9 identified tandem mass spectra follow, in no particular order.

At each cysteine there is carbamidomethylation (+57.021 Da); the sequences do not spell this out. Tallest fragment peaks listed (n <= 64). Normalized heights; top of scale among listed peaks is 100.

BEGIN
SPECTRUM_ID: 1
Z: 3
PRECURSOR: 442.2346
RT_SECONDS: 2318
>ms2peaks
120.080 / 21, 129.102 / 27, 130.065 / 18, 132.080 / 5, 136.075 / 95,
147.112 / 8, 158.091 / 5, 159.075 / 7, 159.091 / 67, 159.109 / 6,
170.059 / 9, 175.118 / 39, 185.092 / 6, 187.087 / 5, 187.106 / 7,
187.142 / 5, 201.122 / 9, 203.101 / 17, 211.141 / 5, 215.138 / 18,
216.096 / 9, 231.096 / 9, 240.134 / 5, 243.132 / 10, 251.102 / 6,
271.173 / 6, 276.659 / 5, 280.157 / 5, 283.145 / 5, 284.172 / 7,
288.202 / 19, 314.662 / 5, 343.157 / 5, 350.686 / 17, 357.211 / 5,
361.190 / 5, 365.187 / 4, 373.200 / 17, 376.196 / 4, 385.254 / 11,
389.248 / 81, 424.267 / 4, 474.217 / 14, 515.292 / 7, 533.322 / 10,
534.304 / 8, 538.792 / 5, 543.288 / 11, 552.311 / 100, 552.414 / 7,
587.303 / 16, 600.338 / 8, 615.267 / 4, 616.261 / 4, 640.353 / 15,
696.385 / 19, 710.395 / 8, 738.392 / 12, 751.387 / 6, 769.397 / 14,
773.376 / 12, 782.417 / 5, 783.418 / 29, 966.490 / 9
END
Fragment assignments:
| m/z | ion |
|---|---|
| 552.311 | y(4)+ |
| 136.075 | immonium Y |
| 389.248 | y(3)+ |
| 159.091 | immonium W |
| 175.118 | y(1)+ |
| 288.202 | y(2)+ |
| 215.138 | internal TL |
| 203.101 | a(2)+ |
| 587.303 | b(5)+ |
| 474.217 | b(4)+ |
| 773.376 | b(6)+ |
| 738.392 | y(5)+ |
| 543.288 | internal KDLW |
| 231.096 | b(2)+ |
| 966.490 | y(7)+ |
| 534.304 | y(4)-H2O+ |
| 271.173 | y(2)-NH3+ |
| 276.659 | y(4)++ |
| 158.091 | y(1)-NH3+ |
| 357.211 | internal KDL |
| 187.142 | internal TL-CO |
| 538.792 | y(8)-H2O++ |
Best match: TEKDLWYTLR - confident
Modified residues: none
Formula: C61H93N15O18
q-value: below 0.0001

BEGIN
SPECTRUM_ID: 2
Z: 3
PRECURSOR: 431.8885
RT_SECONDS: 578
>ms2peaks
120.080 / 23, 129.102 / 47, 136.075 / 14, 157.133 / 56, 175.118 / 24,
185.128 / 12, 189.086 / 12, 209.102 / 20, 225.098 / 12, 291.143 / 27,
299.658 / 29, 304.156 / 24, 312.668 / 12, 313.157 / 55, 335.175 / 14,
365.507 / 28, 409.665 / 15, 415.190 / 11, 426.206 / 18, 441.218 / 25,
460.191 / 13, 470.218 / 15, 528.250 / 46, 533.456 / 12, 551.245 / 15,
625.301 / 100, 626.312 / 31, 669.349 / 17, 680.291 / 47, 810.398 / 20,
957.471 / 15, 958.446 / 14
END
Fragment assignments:
| m/z | ion |
|---|---|
| 625.301 | y(5)+ |
| 313.157 | y(5)++ |
| 528.250 | y(4)+ |
| 299.658 | b(5)++ |
| 365.507 | y(9)+++ |
| 291.143 | b(5)-NH3++ |
| 441.218 | y(3)+ |
| 304.156 | y(2)+ |
| 175.118 | y(1)+ |
| 120.080 | immonium F |
| 209.102 | internal AH |
| 426.206 | precursor-NH3+++ |
| 669.349 | b(6)+ |
| 470.218 | y(8)-H2O++ |
| 335.175 | b(6)++ |
| 225.098 | internal SH |
Best match: KAHFNAPSHER - confident
Modified residues: none
Formula: C56H84N20O16
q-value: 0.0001

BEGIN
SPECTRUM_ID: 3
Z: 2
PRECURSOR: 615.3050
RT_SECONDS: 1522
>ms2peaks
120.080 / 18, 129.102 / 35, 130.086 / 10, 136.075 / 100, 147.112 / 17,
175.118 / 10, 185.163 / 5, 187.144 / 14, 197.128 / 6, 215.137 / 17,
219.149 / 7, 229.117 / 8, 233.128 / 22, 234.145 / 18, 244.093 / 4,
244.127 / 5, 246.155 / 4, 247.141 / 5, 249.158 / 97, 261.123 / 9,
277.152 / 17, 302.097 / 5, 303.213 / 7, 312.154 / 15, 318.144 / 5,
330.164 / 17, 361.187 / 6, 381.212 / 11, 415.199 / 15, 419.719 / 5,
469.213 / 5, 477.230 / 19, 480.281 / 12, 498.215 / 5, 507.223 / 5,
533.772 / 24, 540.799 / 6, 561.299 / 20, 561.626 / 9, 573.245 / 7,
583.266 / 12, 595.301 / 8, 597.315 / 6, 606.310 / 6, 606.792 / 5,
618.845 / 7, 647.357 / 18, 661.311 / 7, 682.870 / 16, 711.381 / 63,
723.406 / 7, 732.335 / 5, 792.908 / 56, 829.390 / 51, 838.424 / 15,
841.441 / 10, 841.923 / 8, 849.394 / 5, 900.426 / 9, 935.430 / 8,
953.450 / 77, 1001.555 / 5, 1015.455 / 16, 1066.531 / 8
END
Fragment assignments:
| m/z | ion |
|---|---|
| 136.075 | immonium Y |
| 249.158 | a(2)+ |
| 953.450 | y(8)+ |
| 129.102 | y(1)-H2O+ |
| 533.772 | y(9)++ |
| 477.230 | y(8)++ |
| 234.145 | y(2)+ |
| 120.080 | immonium F |
| 147.112 | y(1)+ |
| 277.152 | b(2)+ |
| 838.424 | y(7)+ |
| 480.281 | y(4)+ |
| 381.212 | y(3)+ |
| 130.086 | y(1)-NH3+ |
| 595.301 | y(5)+ |
| 935.430 | y(8)-H2O+ |
| 1066.531 | y(9)+ |
| 229.117 | internal ID |
| 219.149 | internal VF-CO |
| 723.406 | y(6)+ |
| 606.310 | precursor-H2O++ |
| 247.141 | internal VF |
| 606.792 | precursor-NH3++ |
| 849.394 | b(7)+ |
| 244.127 | internal DK |
| 419.719 | y(7)++ |
Best match: YIDDKDVFSK - confident
Modified residues: none
Formula: C56H84N12O19
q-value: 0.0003

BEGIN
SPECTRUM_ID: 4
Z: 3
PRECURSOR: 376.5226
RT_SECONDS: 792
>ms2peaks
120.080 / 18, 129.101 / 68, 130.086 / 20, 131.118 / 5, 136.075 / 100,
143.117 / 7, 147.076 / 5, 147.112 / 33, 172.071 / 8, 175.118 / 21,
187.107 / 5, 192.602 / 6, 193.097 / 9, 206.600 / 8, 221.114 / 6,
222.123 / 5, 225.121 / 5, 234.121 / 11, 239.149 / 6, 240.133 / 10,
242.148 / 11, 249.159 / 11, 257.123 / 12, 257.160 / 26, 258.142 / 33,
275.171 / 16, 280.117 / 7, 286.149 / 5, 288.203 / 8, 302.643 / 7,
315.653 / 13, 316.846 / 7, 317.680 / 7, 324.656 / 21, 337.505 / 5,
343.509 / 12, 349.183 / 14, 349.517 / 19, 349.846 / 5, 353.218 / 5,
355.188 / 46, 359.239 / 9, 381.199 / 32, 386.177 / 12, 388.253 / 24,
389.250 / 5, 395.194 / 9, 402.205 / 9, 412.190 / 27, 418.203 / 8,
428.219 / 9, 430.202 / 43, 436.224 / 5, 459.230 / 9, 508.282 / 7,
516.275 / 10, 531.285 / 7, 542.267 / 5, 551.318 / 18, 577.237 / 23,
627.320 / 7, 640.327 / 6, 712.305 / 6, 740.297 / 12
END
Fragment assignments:
| m/z | ion |
|---|---|
| 136.075 | immonium Y |
| 129.101 | y(1)-H2O+ |
| 355.188 | precursor-CH4SO+++ |
| 430.202 | b(4)+ |
| 258.142 | y(2)-NH3+ |
| 147.112 | y(1)+ |
| 412.190 | b(4)-H2O+ |
| 257.160 | y(2)-H2O+ |
| 388.253 | y(3)+ |
| 577.237 | b(5)+ |
| 130.086 | y(1)-NH3+ |
| 551.318 | y(4)+ |
| 275.171 | y(2)+ |
| 740.297 | b(6)+ |
| 402.205 | a(4)+ |
| 206.600 | b(4)-H2O++ |
| 280.117 | b(5)-H2O++ |
| 712.305 | a(6)+ |
Best match: DRGTM(ox)YLQK - confident
Modified residues: oxidation on M5
Formula: C47H78N14O16S
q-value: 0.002

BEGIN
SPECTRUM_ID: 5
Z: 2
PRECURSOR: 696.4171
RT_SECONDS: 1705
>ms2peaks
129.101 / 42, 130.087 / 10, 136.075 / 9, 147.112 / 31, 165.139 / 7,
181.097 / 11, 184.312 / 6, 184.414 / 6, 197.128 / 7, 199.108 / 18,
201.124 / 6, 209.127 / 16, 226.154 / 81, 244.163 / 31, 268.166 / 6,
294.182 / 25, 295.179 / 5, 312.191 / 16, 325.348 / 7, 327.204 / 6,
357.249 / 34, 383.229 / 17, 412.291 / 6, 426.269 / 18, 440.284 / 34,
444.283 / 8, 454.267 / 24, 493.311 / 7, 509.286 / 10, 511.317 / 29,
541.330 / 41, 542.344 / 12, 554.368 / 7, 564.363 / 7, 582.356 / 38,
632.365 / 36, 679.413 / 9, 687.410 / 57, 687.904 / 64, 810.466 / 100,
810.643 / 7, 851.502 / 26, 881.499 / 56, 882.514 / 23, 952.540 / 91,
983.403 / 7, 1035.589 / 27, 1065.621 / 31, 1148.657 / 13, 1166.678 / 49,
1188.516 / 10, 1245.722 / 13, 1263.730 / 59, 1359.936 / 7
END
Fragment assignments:
| m/z | ion |
|---|---|
| 810.466 | y(8)+ |
| 952.540 | y(10)+ |
| 226.154 | b(2)+ |
| 687.904 | precursor-NH3++ |
| 1263.730 | y(13)+ |
| 687.410 | precursor-H2O++ |
| 881.499 | y(9)+ |
| 1166.678 | y(12)+ |
| 129.101 | y(1)-H2O+ |
| 541.330 | y(5)+ |
| 582.356 | b(6)+ |
| 632.365 | y(13)++ |
| 357.249 | y(3)+ |
| 440.284 | b(4)+ |
| 147.112 | y(1)+ |
| 1065.621 | y(11)+ |
| 511.317 | b(5)+ |
| 1035.589 | b(11)+ |
| 851.502 | b(9)+ |
| 294.182 | internal PTI-H2O |
| 454.267 | internal PTIAA |
| 199.108 | internal PT |
| 426.269 | y(4)-H2O+ |
| 383.229 | internal PTIA |
| 312.191 | internal PTI |
| 209.127 | b(2)-NH3+ |
| 1148.657 | y(12)-H2O+ |
| 1245.722 | b(13)+ |
| 181.097 | internal PT-H2O |
| 130.087 | y(1)-NH3+ |
| 509.286 | b(11)-H2O++ |
| 679.413 | b(7)+ |
| 444.283 | y(4)+ |
| 493.311 | b(5)-H2O+ |
| 412.291 | a(4)+ |
| 327.204 | b(3)+ |
Best match: KPTIAAPTAPSPIK - confident
Modified residues: none
Formula: C64H110N16O18
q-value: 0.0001

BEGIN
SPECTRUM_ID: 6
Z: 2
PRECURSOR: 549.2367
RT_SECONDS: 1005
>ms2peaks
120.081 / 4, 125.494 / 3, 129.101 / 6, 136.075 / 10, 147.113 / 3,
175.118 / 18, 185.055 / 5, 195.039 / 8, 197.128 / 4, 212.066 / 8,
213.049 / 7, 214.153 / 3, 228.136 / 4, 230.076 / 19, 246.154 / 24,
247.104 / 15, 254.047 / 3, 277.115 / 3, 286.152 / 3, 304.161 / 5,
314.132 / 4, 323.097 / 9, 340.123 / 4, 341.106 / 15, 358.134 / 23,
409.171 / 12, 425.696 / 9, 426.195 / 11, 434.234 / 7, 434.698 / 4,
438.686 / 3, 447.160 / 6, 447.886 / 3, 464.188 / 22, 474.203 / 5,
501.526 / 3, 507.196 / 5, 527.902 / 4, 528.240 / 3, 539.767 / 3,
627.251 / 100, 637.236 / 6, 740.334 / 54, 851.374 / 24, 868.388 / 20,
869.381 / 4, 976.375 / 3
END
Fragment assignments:
| m/z | ion |
|---|---|
| 627.251 | y(4)+ |
| 740.334 | y(5)+ |
| 851.374 | y(6)-NH3+ |
| 358.134 | b(3)+ |
| 464.188 | y(3)+ |
| 868.388 | y(6)+ |
| 230.076 | b(2)+ |
| 175.118 | y(1)+ |
| 341.106 | b(3)-NH3+ |
| 136.075 | immonium Y |
| 425.696 | y(6)-H2O++ |
| 212.066 | b(2)-H2O+ |
| 213.049 | b(2)-NH3+ |
| 447.160 | y(3)-NH3+ |
| 304.161 | y(2)+ |
| 340.123 | b(3)-H2O+ |
| 314.132 | y(4)++ |
| 434.698 | y(6)++ |
| 286.152 | y(2)-H2O+ |
Best match: DNQIYCER - confident
Modified residues: only the fixed ones
Formula: C44H68N14O17S
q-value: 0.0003

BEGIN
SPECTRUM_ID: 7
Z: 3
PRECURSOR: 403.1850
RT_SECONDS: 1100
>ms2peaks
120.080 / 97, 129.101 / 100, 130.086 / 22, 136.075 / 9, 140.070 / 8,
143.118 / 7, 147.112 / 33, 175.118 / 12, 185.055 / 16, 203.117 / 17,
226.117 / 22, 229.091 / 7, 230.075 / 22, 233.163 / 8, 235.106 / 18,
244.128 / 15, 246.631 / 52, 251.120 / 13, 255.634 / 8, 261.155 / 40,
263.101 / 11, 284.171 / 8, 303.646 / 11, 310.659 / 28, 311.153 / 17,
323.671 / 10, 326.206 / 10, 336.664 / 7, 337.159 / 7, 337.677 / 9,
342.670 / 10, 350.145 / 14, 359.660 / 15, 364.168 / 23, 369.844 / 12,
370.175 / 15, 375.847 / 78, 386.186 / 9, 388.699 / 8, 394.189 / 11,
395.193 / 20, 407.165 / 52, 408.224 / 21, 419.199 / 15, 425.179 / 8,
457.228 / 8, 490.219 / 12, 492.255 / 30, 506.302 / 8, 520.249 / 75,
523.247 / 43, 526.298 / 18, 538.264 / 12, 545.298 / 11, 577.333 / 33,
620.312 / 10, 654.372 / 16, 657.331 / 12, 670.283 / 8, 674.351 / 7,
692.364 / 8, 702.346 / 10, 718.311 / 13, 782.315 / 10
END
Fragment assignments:
| m/z | ion |
|---|---|
| 129.101 | y(1)-H2O+ |
| 120.080 | immonium F |
| 520.249 | b(5)-H2O+ |
| 407.165 | b(4)-H2O+ |
| 523.247 | y(4)+ |
| 261.155 | y(2)+ |
| 147.112 | y(1)+ |
| 130.086 | y(1)-NH3+ |
| 408.224 | y(3)+ |
| 244.128 | y(2)-NH3+ |
| 350.145 | b(3)-H2O+ |
| 538.264 | b(5)+ |
| 782.315 | b(7)-H2O+ |
| 425.179 | b(4)+ |
| 670.283 | y(5)+ |
Best match: ETHGLM(ox)DFNK - confident
Modified residues: oxidation on M6
Formula: C51H78N14O18S
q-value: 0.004

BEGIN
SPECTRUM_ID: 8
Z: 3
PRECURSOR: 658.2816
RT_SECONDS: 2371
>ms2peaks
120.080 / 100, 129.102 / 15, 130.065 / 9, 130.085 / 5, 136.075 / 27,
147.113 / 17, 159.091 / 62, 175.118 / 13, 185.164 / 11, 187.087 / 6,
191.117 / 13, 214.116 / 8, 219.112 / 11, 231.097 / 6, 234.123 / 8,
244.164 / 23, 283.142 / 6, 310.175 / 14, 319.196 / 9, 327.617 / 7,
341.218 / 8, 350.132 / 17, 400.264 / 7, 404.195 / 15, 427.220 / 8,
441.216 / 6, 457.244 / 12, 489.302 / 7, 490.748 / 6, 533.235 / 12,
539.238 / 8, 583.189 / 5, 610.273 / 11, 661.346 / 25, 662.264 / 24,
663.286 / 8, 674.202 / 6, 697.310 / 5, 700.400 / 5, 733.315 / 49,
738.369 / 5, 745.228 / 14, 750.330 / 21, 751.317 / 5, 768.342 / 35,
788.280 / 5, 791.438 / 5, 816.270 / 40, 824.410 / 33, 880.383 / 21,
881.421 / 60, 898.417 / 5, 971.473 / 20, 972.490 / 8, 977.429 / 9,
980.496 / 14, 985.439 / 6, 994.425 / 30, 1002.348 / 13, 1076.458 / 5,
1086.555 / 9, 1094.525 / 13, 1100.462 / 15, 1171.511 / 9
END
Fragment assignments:
| m/z | ion |
|---|---|
| 120.080 | immonium F |
| 159.091 | immonium W |
| 816.270 | b(7)+ |
| 824.410 | y(8)+ |
| 136.075 | immonium Y |
| 661.346 | y(7)+ |
| 971.473 | y(9)+ |
| 147.113 | y(1)+ |
| 404.195 | y(8)-NH3++ |
| 129.102 | y(1)-H2O+ |
| 745.228 | b(6)+ |
| 1002.348 | b(8)+ |
| 319.196 | y(3)+ |
| 489.302 | y(5)+ |
| 674.202 | b(5)+ |
| 788.280 | a(7)+ |
| 130.085 | y(1)-NH3+ |
Best match: HCESCAAWFYGDAVTAK - confident
Modified residues: only the fixed ones
Formula: C86H121N23O27S2
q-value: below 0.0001

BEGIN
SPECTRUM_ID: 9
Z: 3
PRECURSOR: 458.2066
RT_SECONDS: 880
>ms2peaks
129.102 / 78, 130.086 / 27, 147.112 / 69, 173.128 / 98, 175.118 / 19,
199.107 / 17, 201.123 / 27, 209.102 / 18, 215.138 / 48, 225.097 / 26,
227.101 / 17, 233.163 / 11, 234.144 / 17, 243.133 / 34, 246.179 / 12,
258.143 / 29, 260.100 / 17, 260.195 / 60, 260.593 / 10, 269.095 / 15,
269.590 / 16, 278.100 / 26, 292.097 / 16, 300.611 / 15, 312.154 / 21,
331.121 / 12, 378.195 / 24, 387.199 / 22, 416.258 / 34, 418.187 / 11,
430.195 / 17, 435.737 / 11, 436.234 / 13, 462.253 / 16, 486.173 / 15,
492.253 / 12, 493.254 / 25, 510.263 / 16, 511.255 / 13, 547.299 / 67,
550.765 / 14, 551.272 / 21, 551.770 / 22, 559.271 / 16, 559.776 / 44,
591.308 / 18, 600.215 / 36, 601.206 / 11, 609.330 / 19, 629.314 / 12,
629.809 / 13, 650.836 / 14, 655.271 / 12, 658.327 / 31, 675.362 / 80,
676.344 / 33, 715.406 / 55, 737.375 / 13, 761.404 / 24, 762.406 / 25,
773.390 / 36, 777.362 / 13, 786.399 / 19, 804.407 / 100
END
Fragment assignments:
| m/z | ion |
|---|---|
| 547.299 | y(4)+ |
| 600.215 | b(5)+ |
| 773.390 | y(6)+ |
| 416.258 | y(3)+ |
| 676.344 | y(5)+ |
| 658.327 | y(5)-H2O+ |
| 225.097 | b(2)+ |
| 378.195 | y(6)-H2O++ |
| 387.199 | y(6)++ |
| 175.118 | y(1)+ |
| 292.097 | b(5)-NH3++ |
| 300.611 | b(5)++ |
| 486.173 | b(4)+ |
Best match: HSM(ox)NNPEMLQR - confident
Modified residues: oxidation on M3
Formula: C54H89N19O19S2
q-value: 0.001

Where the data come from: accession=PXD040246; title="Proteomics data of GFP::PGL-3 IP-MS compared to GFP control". Taxonomy: Caenorhabditis elegans. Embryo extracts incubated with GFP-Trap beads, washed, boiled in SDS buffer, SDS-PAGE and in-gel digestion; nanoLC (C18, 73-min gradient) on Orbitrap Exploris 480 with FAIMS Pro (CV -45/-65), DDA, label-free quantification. The protein sample was treated with trypsin for digestion. The mass spectrometer used was Orbitrap Exploris 480, with HCD as the fragmentation method.